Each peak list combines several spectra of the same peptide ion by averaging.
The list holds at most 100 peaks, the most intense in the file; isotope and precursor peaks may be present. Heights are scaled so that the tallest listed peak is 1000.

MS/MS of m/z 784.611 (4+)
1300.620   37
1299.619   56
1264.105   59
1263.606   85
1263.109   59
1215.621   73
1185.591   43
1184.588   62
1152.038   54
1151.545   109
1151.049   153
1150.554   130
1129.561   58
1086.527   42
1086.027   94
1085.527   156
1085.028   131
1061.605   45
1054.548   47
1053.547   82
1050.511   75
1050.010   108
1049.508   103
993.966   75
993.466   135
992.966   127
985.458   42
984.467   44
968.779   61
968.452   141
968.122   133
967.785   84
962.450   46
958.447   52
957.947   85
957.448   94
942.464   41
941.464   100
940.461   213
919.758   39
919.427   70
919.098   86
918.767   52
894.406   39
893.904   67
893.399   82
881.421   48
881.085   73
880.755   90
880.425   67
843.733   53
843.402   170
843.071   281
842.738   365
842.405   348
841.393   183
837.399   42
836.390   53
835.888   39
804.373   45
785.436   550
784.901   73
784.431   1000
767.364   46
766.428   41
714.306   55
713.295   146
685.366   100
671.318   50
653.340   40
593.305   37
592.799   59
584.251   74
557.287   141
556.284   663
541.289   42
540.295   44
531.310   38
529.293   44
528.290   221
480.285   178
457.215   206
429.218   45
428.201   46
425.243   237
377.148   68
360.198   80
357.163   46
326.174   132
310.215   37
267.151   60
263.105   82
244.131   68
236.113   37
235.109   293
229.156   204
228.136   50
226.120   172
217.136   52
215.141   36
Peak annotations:
ion	m/z
y4	584.251
y5 +E	713.295
y6 +K	841.393
y7 +V	940.461
y8 +I	1053.547
y9 +M	1184.588
y9++	592.799
y10 +D	1299.619
y13++ +NEQ	835.888
y14++ +D	893.399
y15++ +K	957.448
y16++ +A	992.966
y17++ +L	1049.508
y18++ +A	1085.028
y19++ +M	1150.554
y19+++	767.364
y21++ +PQ	1263.109
y21+++	842.405
y22+++ +N	880.425
y23+++ +D	918.767
y24+++ +F	967.785
b2 +SF	235.109
int PQ	226.120
int KD	244.131
int FD	263.105
int PQM	357.163
int FDN	377.148
int PQMA	428.201
int AKDN	429.218
int PQMAL	541.289
b2 13C	236.113
y9++ 13C	593.305
y5 13C	714.306
y13++ 13C	836.390
y21+++ 13C	842.738
y21+++ 13C2	843.071
y21+++ 13C3	843.402
y22+++ 13C	880.755
y22+++ 13C2	881.085
y22+++ 13C3	881.421
y14++ 13C	893.904
y14++ 13C2	894.406
y23+++ 13C	919.098
y23+++ 13C2	919.427
y23+++ 13C3	919.758
y7 13C	941.464
y7 13C2	942.464
y15++ 13C	957.947
y15++ 13C2	958.447
y24+++ 13C	968.122
y24+++ 13C2	968.452
y24+++ 13C3	968.779
y16++ 13C	993.466
y16++ 13C2	993.966
y17++ 13C	1050.010
y17++ 13C2	1050.511
y8 13C	1054.548
y18++ 13C	1085.527
y18++ 13C2	1086.027
y18++ 13C3	1086.527
y19++ 13C	1151.049
y19++ 13C2	1151.545
y19++ 13C3	1152.038
y9 13C	1185.591
y21++ 13C	1263.606
y21++ 13C2	1264.105
y10 13C	1300.620
Leading candidate: SFFDNPQMALAKDNEQDMIVKEMYDR (99%)
Calculated monoisotopic mass: 3134.4147 Da
Share of listed intensity explained: 58%
Backbone bonds with an ion: 18 of 25
Organism: Escherichia coli
Order not shown by the fragments: S1-F2, P6-Q7, N14-Q16, M23-R26

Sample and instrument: The origin of the sample is Escherichia coli. Peptides were fragmented with HCD.